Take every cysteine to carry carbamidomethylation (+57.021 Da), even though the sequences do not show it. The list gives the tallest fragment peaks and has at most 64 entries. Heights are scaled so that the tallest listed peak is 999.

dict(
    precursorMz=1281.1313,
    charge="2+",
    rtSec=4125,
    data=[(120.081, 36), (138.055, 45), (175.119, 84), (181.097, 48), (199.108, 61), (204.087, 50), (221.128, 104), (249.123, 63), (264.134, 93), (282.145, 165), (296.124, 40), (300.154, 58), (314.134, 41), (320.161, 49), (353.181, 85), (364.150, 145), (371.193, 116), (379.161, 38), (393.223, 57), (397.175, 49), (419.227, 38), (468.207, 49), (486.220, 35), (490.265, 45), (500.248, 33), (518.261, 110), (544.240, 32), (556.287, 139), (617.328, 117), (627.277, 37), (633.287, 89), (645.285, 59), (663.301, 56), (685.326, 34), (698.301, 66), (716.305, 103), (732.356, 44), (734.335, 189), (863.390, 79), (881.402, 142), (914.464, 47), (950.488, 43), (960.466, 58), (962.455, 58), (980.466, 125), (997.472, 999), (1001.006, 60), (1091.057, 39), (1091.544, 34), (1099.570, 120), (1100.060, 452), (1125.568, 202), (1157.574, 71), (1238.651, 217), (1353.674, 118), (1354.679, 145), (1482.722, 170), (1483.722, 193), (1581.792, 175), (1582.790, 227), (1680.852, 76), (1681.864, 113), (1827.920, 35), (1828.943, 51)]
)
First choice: TFDPTTAFVVEDLKPNTEYAFR
How sure: confident, 99%
Alternatives: none
Elemental formula: C118H173N27O37
Precursor error: -0.2 ppm
Share of listed intensity explained: 76%
Cleavages seen: 15 of 21
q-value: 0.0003
Neutral mass: 2560.248 Da
Peak assignments: [(120.081, "imm F"), (175.119, "y1"), (181.097, "int(PT-H2O)"), (199.108, "int(PT)"), (221.128, "a2"), (249.123, "b2"), (282.145, "int(PTT-H2O)"), (296.124, "int(DPT-H2O)"), (300.154, "int(PTT)"), (314.134, "int(DPT)"), (320.161, "int(TAF)"), (364.150, "b3"), (371.193, "int(PTTA)"), (393.223, "y3"), (419.227, "int(TAFV)"), (518.261, "int(PTTAF)"), (544.240, "b5-H2O"), (556.287, "y4"), (617.328, "int(PTTAFV)"), (645.285, "b6-H2O"), (663.301, "b6"), (685.326, "y5"), (734.335, "b7"), (863.390, "b8-H2O"), (881.402, "b8"), (914.464, "y15²⁺"), (962.455, "b9-H2O"), (980.466, "b9"), (997.472, "y8"), (1091.057, "y19-NH3²⁺"), (1099.570, "y19²⁺"), (1125.568, "y9"), (1238.651, "y10"), (1353.674, "y11"), (1354.679, "y11 M+1"), (1482.722, "y12"), (1483.722, "y12 M+1"), (1581.792, "y13"), (1582.790, "y13 M+1"), (1680.852, "y14"), (1681.864, "y14 M+1"), (1827.920, "y15")]

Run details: Species listed for the study: Mus musculus and Rattus norvegicus. The proteins were cleaved with trypsin.